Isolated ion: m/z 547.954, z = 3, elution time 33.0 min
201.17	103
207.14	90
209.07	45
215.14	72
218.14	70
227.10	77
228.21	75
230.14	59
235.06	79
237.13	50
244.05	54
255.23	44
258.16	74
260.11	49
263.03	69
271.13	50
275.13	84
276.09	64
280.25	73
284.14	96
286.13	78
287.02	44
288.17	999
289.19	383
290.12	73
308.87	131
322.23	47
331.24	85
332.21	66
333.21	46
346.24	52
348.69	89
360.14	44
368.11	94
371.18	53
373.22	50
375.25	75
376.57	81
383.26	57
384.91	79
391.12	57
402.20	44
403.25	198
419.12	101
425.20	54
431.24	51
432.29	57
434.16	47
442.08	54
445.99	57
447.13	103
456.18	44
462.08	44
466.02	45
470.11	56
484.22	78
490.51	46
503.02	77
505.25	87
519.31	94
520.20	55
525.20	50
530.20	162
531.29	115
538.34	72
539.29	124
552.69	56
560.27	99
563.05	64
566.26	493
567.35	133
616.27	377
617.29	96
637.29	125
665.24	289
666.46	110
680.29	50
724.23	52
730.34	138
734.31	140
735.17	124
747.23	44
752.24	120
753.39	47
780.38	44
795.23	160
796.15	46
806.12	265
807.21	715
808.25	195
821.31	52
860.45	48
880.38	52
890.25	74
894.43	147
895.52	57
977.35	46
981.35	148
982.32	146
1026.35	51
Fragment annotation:
| m/z | ion |
|---|---|
| 218.14 | y2+ |
| 286.13 | b2-H2O+ |
| 308.87 | y6++ |
| 331.24 | y3+ |
| 376.57 | b6++ |
| 403.25 | b3+ |
| 432.29 | y4+ |
| 519.31 | y5+ |
| 566.26 | b4+ |
| 567.35 | b4+ isotope |
| 616.27 | y6+ |
| 617.29 | y6+ isotope |
| 637.29 | a5+ |
| 665.24 | b5+ |
| 730.34 | y7+ |
| 734.31 | b6-H2O+ or y13-H2O++ |
| 752.24 | b6+ |
| 753.39 | b6+ isotope |
| 977.35 | y9+ |
| 1026.35 | b8+ |
Peptide call: RFVYVSC(+57.02)NPSTLAK, almost certain
Modifications: carbamidomethylation on C7 | Calculated mass: 1640.8345 Da | Share of listed intensity explained: 26% | Bonds covered: 10 of 13 | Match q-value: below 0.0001 | Protein: Uncharacterized RNA methyltransferase YfjO (yfjO, O31545) | Position in protein: 415-428 | Taxon: Bacillus subtilis

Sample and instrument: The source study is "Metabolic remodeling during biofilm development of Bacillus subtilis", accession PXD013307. The sample was taken from Bacillus subtilis subsp. subtilis NCIB 3610 = ATCC 6051 = DSM 10. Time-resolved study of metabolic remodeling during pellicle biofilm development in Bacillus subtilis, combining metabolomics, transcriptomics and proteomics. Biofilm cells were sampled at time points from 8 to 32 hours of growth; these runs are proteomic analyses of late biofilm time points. Conditions of this sample: strain: NCIB 3610; material: pellicle biofilm cells; time: 32 h. Protease used: trypsin. Acquired with HCD fragmentation. Fragment tolerance: 0.5 m/z.